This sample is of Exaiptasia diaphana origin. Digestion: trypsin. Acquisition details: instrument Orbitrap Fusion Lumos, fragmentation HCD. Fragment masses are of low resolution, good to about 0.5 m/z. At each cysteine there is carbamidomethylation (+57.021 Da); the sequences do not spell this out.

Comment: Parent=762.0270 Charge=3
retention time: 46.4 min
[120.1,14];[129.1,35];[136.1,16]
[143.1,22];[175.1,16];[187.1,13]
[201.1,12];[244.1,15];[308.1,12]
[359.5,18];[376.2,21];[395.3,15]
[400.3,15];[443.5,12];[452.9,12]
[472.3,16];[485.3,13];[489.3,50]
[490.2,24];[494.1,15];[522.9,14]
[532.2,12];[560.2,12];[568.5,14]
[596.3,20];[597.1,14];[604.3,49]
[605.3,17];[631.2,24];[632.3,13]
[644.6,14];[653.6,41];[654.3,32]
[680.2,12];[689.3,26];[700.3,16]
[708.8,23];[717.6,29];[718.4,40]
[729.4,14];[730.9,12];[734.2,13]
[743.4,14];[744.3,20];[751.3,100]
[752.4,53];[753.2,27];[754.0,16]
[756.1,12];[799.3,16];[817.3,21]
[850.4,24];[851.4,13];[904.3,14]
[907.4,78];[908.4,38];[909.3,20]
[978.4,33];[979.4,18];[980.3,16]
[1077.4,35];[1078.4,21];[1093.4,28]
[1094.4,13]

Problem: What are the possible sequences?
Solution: GIHGEHSVSTGEDAGVFDISNR 0.99

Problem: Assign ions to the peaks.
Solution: 120.1 = immonium F, 143.1 = a2+, 175.1 = y1+, 308.1 = b3+, 376.2 = y3+, 452.9 = b9++, 472.3 = y4-NH3+, 489.3 = y4+, 494.1 = b5+, 522.9 = b11-H2O++, 532.2 = b11++, 596.3 = b12++, 604.3 = y5+, 605.3 = y5+ M+1, 631.2 = b6+, 653.6 = b13++, 689.3 = b14++, 700.3 = b7-H2O+, 708.8 = b15-H2O++, 717.6 = b15++, 718.4 = b7+, 734.2 = y14++ or y6-NH3+, 751.3 = y6+, 752.4 = y6+ M+1, 756.1 = p-H2O+++, 799.3 = b8-H2O+, 817.3 = b8+, 850.4 = y7+, 851.4 = y7+ M+1, 904.3 = b9+, 907.4 = y8+, 908.4 = y8+ M+1, 978.4 = y9+, 979.4 = y9+ M+1, 1093.4 = y10+, 1094.4 = y10+ M+1

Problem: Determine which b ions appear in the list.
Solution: b3, b5, b6, b7, b8, b9, b11, b12, b13, b14 and b15.

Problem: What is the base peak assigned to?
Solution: mz=751.3; ion=y6+; description=the last 6 residues (FDISNR), charge 1+